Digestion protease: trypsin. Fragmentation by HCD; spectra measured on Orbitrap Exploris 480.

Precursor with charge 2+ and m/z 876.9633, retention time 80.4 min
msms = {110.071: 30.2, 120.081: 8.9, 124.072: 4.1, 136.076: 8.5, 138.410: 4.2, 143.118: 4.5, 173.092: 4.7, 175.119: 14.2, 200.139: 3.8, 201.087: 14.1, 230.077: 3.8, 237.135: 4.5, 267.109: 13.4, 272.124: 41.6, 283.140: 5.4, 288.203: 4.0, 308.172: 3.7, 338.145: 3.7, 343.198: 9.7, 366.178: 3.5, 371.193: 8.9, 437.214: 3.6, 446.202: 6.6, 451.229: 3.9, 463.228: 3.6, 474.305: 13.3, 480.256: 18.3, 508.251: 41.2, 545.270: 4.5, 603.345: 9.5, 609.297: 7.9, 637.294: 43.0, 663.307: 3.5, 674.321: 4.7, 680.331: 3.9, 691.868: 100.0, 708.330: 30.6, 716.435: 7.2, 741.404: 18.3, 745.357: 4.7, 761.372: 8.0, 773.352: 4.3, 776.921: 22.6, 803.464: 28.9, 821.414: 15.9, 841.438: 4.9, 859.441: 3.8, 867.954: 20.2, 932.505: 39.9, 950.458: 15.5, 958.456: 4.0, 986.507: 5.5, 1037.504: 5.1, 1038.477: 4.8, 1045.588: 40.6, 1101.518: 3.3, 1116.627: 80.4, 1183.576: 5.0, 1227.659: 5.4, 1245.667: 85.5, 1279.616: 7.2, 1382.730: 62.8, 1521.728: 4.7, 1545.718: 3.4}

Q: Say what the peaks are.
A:
* 175.119 = y1
* 288.203 = y2
* 474.305 = y4
* 603.345 = y5
* 716.435 = y6
* 803.464 = y7
* 932.505 = y8
* 1045.588 = y9
* 1116.627 = y10
* 1245.667 = y11
* 1382.730 = y12
* 691.868 = y12(2+)
* 741.404 = y13(2+)
* 776.921 = y14(2+)
* 841.438 = y15(2+)
* 201.087 = b2
* 272.124 = b3
* 371.193 = b4
* 508.251 = b5
* 637.294 = b6
* 708.330 = b7
* 821.414 = b8
* 950.458 = b9
* 1279.616 = b12
* 1227.659 = y11-H2O
* 173.092 = a2
* 343.198 = a4
* 480.256 = a5
* 609.297 = a6
* 867.954 = precursor-H2O(2+)
* 237.135 = internal-VH
* 267.109 = internal-HE
* 308.172 = internal-AVH
* 338.145 = internal-HEA
* 366.178 = internal-VHE
* 437.214 = internal-EAVH
* 451.229 = internal-HEAL
* 110.071 = imm. H

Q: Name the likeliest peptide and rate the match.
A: AEAVHEALESLESVLR (confidence 99%)

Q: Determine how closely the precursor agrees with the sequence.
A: The calculated m/z is 876.9600, so the error is +3.8 ppm.